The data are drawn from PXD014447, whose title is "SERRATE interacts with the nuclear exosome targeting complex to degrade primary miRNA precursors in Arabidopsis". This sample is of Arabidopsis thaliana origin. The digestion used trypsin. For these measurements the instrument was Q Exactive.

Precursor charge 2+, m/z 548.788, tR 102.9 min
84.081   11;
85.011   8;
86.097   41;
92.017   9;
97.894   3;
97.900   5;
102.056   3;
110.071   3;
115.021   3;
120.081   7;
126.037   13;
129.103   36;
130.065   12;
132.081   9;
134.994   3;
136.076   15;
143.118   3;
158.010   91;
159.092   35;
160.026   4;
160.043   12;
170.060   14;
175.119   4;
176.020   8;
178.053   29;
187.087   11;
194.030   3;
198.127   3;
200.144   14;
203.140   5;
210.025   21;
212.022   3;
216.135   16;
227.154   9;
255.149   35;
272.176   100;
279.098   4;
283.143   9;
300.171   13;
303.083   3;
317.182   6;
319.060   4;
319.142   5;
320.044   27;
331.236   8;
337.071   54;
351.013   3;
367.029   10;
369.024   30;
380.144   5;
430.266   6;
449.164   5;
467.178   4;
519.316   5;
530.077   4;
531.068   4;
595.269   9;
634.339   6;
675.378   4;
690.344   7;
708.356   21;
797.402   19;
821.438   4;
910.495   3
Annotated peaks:
immonium K-NH3	84.08
immonium L/I	86.10
immonium Y	136.08
immonium W	159.09
y2	203.14
a2	272.18
b2	300.17
int(TSK)	317.18
y3	331.24
int(YDT)	380.14
int(TSKL)	430.27
int(YDTS)	467.18
y5	519.32
y6	634.34
y7	797.40
y8	910.50
Candidate: WIYDTSKLA [fairly confident]
Modified residues: none
Elemental formula: C52H77N11O15
Monoisotopic mass: 1095.5601 Da
Cleavages seen: 6 of 8
Neutral mass: 1095.561 Da
Specificity: one end was not made by the enzyme